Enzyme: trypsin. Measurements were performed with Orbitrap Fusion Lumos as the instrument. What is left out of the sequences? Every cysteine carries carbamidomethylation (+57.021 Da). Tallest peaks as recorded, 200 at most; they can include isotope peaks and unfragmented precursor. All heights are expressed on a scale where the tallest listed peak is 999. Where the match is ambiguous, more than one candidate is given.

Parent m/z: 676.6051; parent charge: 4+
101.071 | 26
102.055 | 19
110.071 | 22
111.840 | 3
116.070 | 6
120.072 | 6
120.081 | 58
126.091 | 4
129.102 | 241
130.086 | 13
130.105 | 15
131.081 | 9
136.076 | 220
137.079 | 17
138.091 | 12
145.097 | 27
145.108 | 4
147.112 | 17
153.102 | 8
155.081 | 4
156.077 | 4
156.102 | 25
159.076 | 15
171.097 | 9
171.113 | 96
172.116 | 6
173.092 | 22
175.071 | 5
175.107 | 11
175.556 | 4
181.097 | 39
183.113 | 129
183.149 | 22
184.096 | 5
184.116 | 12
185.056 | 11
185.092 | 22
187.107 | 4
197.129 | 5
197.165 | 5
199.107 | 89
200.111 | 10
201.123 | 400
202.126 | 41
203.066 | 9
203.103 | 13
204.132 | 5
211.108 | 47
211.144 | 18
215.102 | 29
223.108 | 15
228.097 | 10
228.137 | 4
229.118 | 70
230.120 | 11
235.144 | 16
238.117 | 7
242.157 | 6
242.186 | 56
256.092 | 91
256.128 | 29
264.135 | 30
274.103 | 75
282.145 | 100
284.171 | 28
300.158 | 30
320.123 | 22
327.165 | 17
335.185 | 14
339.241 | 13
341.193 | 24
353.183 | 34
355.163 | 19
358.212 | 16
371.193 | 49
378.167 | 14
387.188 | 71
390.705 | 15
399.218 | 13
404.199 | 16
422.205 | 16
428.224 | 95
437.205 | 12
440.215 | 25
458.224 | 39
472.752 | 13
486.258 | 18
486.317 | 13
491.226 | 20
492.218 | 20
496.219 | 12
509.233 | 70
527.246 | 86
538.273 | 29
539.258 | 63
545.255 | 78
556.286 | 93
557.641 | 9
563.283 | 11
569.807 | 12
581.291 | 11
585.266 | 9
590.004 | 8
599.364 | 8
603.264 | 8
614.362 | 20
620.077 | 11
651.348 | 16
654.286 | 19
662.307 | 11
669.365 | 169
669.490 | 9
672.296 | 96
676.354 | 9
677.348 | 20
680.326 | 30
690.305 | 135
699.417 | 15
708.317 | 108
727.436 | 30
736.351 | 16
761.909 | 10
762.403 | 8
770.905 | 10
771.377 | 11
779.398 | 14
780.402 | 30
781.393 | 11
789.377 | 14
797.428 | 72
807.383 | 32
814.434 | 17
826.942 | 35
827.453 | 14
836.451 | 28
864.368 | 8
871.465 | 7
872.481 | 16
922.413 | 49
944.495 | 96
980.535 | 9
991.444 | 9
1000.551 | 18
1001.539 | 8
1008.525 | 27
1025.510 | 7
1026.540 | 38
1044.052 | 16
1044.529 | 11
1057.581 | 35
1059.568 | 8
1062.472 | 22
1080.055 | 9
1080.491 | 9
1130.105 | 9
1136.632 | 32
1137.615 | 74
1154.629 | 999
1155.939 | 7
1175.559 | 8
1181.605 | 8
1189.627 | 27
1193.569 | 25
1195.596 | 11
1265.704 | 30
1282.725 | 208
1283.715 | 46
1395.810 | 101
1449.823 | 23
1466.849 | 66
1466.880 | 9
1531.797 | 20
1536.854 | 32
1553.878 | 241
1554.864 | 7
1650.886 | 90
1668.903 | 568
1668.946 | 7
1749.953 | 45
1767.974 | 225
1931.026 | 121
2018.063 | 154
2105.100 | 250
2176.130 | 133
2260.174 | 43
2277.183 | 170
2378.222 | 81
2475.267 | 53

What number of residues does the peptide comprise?
It has 25 residues.

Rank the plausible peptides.
EVPTTASSYVDSALKPLFQLQSGHK
How sure: 99%

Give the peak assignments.
147.112: y1, 284.171: y2, 341.193: y3, 171.097: y3²⁺, 428.224: y4, 556.286: y5, 669.365: y6, 335.185: y6²⁺, 797.428: y7, 399.218: y7²⁺, 944.495: y8, 472.752: y8²⁺, 1057.581: y9, 1154.629: y10, 1282.725: y11, 1395.810: y12, 1466.849: y13, 1553.878: y14, 1668.903: y15, 1767.974: y16, 1931.026: y17, 2018.063: y18, 2105.100: y19, 2176.130: y20, 2277.183: y21, 2378.222: y22, 1189.627: y22²⁺, 2475.267: y23, 229.118: b2, 129.102: y1-H2O, 130.086: y1-NH3, 538.273: y5-H2O, 539.258: y5-NH3, 651.348: y6-H2O, 780.402: y7-NH3, 390.705: y7-NH3²⁺, 1136.632: y10-H2O, 1137.615: y10-NH3, 1265.704: y11-NH3, 1449.823: y13-NH3, 1536.854: y14-NH3, 1650.886: y15-H2O, 1749.953: y16-H2O, 1044.052: y19-H2O²⁺, 1044.529: y19-NH3²⁺, 1080.055: y20-NH3²⁺, 2260.174: y21-NH3, 211.108: b2-H2O, 581.291: b6-H2O, 102.055: a1, 201.123: a2, 131.081: internal AS-CO, 145.097: internal TA-CO, 155.081: internal TA-H2O, 159.076: internal AS, 171.113: internal PT-CO, 173.092: internal TA, 175.071: internal SS, 175.107: internal TT-CO, 181.097: internal PT-H2O, 183.149: internal PL-CO, 185.056: internal DS-H2O, 185.092: internal TT-H2O, 187.107: internal VD-CO, 197.129: internal VP, 199.107: internal PT, 203.066: internal DS, 203.103: internal TT, 211.144: internal PL, 215.102: internal VD, 242.186: internal LK, 256.092: internal DSA-H2O, 274.103: internal DSA, 282.145: internal PTT-H2O, 300.158: internal PTT, 339.241: internal LKP, 358.212: internal PLF, 371.193: internal PTTA, 378.167: internal YVD, 387.188: internal DSAL, 437.205: internal SSYV, 458.224: internal PTTAS, 545.255: internal PTTASS, 101.071: Imm-Q, 110.071: Imm-H, 120.081: Imm-F, 136.076: Imm-Y, 130.105: y1-H2O iso1, 137.079: Imm-Y iso1, 172.116: internal PT-CO iso1, 200.111: internal PT iso1, 202.126: a2 iso1, 230.120: b2 iso1

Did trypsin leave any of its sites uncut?
It has none.

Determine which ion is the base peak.
That peak, m/z 1154.629, is y10: the last 10 residues (PLFQLQSGHK), charge 1+.

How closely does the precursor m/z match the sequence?
Calc. m/z 676.6052, error -0.1 ppm.

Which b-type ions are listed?
b2.